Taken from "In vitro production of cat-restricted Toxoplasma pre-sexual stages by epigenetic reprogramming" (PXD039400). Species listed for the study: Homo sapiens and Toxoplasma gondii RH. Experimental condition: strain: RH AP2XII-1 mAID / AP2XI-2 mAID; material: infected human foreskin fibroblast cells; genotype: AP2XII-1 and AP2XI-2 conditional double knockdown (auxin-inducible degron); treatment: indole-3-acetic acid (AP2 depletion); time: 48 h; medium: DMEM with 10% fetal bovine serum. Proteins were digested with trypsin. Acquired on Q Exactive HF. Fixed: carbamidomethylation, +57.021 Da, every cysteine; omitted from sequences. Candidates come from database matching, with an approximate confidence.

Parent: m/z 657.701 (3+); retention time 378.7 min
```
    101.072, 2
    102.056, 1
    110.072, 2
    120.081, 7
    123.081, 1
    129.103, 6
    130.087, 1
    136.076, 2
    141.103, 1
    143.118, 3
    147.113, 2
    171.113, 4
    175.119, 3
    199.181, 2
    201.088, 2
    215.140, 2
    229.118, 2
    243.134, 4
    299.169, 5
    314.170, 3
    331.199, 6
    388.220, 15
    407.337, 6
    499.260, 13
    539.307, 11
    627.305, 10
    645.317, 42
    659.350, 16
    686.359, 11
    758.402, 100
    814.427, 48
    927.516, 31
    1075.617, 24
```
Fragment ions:
147.113	y1 +K
331.199	y3 +PS
388.220	y4 +G
645.317	y6 +EQ
758.402	y7 +L
171.113	b2 +GL
299.169	b3 +Q
129.103	y1-H2O
130.087	y1-NH3
314.170	y3-NH3
499.260	y5-NH3
627.305	y6-H2O
143.118	a2
201.088	internal EA
215.140	internal LE-CO
229.118	internal VE
243.134	internal LE
101.072	imm(Q)
102.056	imm(E)
120.081	imm(F)
Candidate peptides:
1) GLQVEALLEFILEQGPSK - fairly high
Explained intensity: 59%
Bond coverage: 7 of 17